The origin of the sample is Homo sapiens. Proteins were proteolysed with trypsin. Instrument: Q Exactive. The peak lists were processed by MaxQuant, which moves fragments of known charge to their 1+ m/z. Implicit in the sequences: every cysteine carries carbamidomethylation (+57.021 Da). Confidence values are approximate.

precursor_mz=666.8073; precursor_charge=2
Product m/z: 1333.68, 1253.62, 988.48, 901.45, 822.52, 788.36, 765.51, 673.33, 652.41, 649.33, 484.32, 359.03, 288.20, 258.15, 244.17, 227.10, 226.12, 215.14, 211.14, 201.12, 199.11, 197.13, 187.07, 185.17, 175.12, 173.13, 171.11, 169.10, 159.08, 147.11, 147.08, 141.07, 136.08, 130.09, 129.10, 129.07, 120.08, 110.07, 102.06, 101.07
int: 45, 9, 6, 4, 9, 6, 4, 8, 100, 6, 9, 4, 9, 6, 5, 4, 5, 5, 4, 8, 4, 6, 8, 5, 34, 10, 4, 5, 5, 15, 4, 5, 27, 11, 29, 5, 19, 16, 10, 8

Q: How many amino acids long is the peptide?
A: Peptide length = 12 residues.

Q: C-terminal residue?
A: R, arginine.

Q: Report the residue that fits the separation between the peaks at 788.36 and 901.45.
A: Here the gap is 113.09, a match for leucine or isoleucine (L/I) with its residue mass of 113.08.

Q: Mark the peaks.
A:
y1 +R	175.12
y5	673.33
y6 +D	788.36
y7 +L	901.45
y8 +S	988.48
b2 +AD	187.07
a2	159.08
immonium F	120.08
immonium Y	136.08

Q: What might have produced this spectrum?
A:
1. ADGTSLDFSTYR (confidence 99%)

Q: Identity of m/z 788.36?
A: Ion y6 is the peak at m/z 788.36: the last 6 residues (DFSTYR), charge 1+.

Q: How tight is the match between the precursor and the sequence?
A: The calculated m/z is 666.8070, so the error is +0.5 ppm.